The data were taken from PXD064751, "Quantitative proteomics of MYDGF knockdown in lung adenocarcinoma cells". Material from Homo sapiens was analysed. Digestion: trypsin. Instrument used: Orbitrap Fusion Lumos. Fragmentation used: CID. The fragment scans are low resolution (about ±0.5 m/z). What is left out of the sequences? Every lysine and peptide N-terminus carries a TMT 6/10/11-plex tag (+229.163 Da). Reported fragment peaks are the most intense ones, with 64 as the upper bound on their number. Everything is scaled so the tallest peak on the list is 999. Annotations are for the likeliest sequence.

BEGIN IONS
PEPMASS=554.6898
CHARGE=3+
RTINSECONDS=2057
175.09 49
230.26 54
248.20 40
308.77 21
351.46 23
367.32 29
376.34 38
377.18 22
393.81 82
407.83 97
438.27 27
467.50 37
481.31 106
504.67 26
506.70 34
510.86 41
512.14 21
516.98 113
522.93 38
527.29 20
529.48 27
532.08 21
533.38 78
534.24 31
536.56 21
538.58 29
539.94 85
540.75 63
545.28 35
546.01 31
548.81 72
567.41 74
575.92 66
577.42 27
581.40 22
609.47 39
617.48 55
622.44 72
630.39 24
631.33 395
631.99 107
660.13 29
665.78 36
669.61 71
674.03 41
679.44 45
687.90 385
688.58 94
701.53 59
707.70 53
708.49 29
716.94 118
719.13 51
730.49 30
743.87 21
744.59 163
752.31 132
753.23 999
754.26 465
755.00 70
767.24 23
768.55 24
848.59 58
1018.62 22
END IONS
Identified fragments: 175.09 -> y1 | 529.48 -> y4 | 630.39 -> y5 | 848.59 -> y7 | 1018.62 -> y9 | 407.83 -> b4++ | 516.98 -> b6++ | 567.41 -> b7++ | 631.33 -> b8++ | 687.90 -> b9++ | 744.59 -> b10++ | 481.31 -> y8++ or b5++
Candidate peptides:
* GKGLFATQLIR, near certain, 99%
Modified residues: only the fixed ones | Chemical formula: C71[13C]8H134N18[15N]2O18 | Mass error: +4.9 ppm | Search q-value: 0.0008 | Source protein: Protein-lysine N-trimethyltransferase SMYD5 (SMYD5, Q6GMV2) | Location: 33-43 | Precursor neutral mass: 1661.048 Da | Residues whose order the peaks leave open: G1-K2, G3-L4, F5-A6